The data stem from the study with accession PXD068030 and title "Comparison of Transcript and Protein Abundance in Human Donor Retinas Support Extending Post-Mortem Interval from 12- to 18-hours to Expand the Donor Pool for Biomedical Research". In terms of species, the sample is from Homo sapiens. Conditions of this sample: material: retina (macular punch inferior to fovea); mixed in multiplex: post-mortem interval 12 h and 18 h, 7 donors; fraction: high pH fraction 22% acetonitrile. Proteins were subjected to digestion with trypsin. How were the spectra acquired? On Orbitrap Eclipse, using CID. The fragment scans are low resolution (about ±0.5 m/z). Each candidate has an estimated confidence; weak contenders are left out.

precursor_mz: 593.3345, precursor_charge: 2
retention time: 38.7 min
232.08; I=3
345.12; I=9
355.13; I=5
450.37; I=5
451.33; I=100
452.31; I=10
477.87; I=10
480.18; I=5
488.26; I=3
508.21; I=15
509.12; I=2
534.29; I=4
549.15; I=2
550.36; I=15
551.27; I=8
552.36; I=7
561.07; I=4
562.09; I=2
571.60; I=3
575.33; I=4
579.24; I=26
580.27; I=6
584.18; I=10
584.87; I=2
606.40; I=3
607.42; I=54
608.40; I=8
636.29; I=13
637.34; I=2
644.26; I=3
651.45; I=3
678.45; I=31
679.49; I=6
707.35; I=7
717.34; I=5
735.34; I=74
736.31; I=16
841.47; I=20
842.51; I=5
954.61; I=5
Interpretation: AC[Carbamidomethyl]LYAGVK[TMTpro]
Match confidence: 99%
Formula: C47[13C]7H89N11[15N]2O14S
Theoretical neutral mass: 1184.6548 Da
Mass error: -0.3 ppm
Order not fixed by the main ion series: A1-C2
Explained peaks:
451.33,y1
735.34,b7
607.42,y3
678.45,y4
579.24,b5
841.47,y5
736.31,b7 M+1
508.21,b4
550.36,y2
636.29,b6
584.18,precursor-H2O++
452.31,y1 M+1
477.87,y6++
345.12,b3
608.40,y3 M+1
707.35,a7
679.49,y4 M+1
580.27,b5 M+1
842.51,y5 M+1
954.61,y6
480.18,a4
717.34,b7-H2O
232.08,b2
509.12,b4 M+1
637.34,b6 M+1